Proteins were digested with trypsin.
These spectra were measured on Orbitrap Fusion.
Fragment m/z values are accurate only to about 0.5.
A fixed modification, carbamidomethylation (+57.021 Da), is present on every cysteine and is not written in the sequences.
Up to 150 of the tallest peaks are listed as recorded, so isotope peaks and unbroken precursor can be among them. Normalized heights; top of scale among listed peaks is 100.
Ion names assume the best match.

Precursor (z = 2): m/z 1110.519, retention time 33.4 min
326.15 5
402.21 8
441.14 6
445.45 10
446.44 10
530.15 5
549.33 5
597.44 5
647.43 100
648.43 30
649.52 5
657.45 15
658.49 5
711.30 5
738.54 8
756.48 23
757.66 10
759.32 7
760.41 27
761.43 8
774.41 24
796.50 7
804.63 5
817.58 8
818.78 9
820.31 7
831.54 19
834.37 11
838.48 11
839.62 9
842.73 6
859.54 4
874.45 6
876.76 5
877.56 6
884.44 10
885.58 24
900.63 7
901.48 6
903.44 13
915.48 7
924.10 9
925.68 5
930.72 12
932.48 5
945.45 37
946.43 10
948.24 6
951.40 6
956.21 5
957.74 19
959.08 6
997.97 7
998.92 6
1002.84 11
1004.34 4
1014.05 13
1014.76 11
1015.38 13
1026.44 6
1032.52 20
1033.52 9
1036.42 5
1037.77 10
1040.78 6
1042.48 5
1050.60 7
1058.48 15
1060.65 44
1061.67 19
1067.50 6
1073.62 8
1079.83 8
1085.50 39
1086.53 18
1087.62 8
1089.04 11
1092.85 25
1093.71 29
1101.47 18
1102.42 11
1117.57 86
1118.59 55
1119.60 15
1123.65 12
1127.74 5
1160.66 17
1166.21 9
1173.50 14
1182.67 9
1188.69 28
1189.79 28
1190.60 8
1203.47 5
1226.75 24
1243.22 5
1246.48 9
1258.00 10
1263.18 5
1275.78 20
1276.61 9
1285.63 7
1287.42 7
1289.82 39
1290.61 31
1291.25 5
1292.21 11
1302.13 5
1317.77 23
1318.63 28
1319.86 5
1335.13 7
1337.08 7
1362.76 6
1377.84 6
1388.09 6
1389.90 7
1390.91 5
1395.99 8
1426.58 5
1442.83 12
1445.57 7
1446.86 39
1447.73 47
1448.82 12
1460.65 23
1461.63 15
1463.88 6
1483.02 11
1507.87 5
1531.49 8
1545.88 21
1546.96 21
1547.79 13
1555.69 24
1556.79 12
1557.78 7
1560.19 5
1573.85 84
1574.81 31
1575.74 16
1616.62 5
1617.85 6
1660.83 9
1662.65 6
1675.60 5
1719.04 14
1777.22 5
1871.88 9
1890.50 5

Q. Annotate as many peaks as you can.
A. [(445.45, "y4+"), (647.43, "y6+ +SD"), (760.41, "y7+ +I"), (831.54, "y8+ +A"), (945.45, "y9+ +N"), (1060.65, "y10+ +D"), (1117.57, "y11+ +G"), (1188.69, "y12+ +A"), (1317.77, "y13+ +E"), (1446.86, "y14+ +E"), (1545.88, "y15+ +V"), (859.54, "y17++ +TA"), (924.10, "y18++ +E"), (774.41, "b7+"), (903.44, "b8+ +E"), (1032.52, "b9+ +E"), (1160.66, "b11+ +AG"), (1275.78, "b12+ +D"), (1460.65, "b14+ +NA"), (1573.85, "b15+ +I"), (1660.83, "b16+ +S"), (657.45, "b6-H2O+"), (756.48, "b7-H2O+"), (885.58, "b8-H2O+"), (1085.50, "b10-H2O+"), (1442.83, "b14-H2O+"), (1555.69, "b15-H2O+"), (1871.88, "b18-H2O+"), (1101.47, "parent-H2O++"), (648.43, "y6+ isotope"), (658.49, "b6-H2O+ isotope"), (757.66, "b7-H2O+ isotope"), (761.43, "y7+ isotope"), (946.43, "y9+ isotope"), (1033.52, "b9+ isotope"), (1061.67, "y10+ isotope"), (1086.53, "b10-H2O+ isotope"), (1118.59, "y11+ isotope"), (1276.61, "b12+ isotope"), (1461.63, "b14+ isotope"), (1546.96, "y15+ isotope"), (1574.81, "b15+ isotope")]

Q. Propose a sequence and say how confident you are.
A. EMLETAVEEAGDNAISDNLAK, secure, 99%

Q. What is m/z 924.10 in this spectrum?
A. mz=924.10; ion=y18++; description=the last 18 residues (ETAVEEAGDNAISDNLAK), charge 2+

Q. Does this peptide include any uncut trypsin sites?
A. No site was missed.

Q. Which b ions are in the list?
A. b7, b8, b9, b11, b12, b14, b15 and b16.

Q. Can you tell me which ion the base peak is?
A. The m/z 647.43 peak is y6+, meaning the last 6 residues (SDNLAK), charge 1+.